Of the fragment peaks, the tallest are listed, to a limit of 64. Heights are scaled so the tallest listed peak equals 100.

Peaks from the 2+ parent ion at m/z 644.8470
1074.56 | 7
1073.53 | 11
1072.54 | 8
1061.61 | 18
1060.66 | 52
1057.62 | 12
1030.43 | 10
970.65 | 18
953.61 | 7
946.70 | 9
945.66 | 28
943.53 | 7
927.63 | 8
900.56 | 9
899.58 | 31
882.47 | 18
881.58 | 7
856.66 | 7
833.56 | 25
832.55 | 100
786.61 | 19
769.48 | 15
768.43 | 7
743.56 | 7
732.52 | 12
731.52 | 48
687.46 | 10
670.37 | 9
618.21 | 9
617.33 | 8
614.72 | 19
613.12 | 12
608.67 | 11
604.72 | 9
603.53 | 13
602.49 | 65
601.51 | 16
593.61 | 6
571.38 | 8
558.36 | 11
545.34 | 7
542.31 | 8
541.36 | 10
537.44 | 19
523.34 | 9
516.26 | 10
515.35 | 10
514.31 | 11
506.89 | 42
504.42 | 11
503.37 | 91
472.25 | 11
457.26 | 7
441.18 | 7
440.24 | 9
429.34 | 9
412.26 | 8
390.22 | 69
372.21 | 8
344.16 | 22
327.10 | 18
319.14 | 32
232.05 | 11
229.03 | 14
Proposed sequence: GK[Carbamyl]DITEVIASGR
How sure: 90%
Next best: none
Modifications: carbamylation on K2; Calculated mass: 1287.6783 Da; Precursor error: +0.9 ppm; Share of listed intensity explained: 71%; Bond coverage: 9 of 11; Neutral mass: 1287.679 Da; Order not shown by the fragments: G1-K2, G11-R12
Fragment annotation:
1074.56 | 7 [?]
1073.53 | 11 [?]
1072.54 | 8 [?]
1061.61 | 18 [y10 iso1]
1060.66 | 52 [y10]
1057.62 | 12 [b10]
1030.43 | 10 [?]
970.65 | 18 [b9]
953.61 | 7 [b9-NH3]
946.70 | 9 [y9 iso1]
945.66 | 28 [y9]
943.53 | 7 [?]
927.63 | 8 [y9-H2O]
900.56 | 9 [b8 iso1]
899.58 | 31 [b8]
882.47 | 18 [b8-NH3]
881.58 | 7 [b8-H2O]
856.66 | 7 [?]
833.56 | 25 [y8 iso1]
832.55 | 100 [y8]
786.61 | 19 [b7]
769.48 | 15 [b7-NH3]
768.43 | 7 [b7-H2O]
743.56 | 7 [?]
732.52 | 12 [y7 iso1]
731.52 | 48 [y7]
687.46 | 10 [b6]
670.37 | 9 [b6-NH3]
618.21 | 9 [?]
617.33 | 8 [?]
614.72 | 19 [?]
613.12 | 12 [?]
608.67 | 11 [?]
604.72 | 9 [?]
603.53 | 13 [y6 iso1]
602.49 | 65 [y6]
601.51 | 16 [?]
593.61 | 6 [?]
571.38 | 8 [?]
558.36 | 11 [b5]
545.34 | 7 [?]
542.31 | 8 [?]
541.36 | 10 [b5-NH3]
537.44 | 19 [?]
523.34 | 9 [?]
516.26 | 10 [?]
515.35 | 10 [?]
514.31 | 11 [?]
506.89 | 42 [?]
504.42 | 11 [y5 iso1]
503.37 | 91 [y5]
472.25 | 11 [?]
457.26 | 7 [b4]
441.18 | 7 [?]
440.24 | 9 [b4-NH3]
429.34 | 9 [a4]
412.26 | 8 [?]
390.22 | 69 [y4]
372.21 | 8 [y4-H2O]
344.16 | 22 [b3]
327.10 | 18 [?]
319.14 | 32 [y3]
232.05 | 11 [?]
229.03 | 14 [?]

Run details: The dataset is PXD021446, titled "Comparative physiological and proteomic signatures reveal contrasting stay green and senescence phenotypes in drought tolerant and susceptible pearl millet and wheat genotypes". Species in the dataset: Triticum aestivum and [Pennisetum] glaucum subsp. monodii. Sample conditions: extract: total protein, SDS-PAGE pre-fractionated, in-gel tryptic digest. Enzyme: trypsin. Mass spectrometer: LTQ Orbitrap Elite. Fragmentation method: CID. The fragment scans are low resolution (about ±0.5 m/z).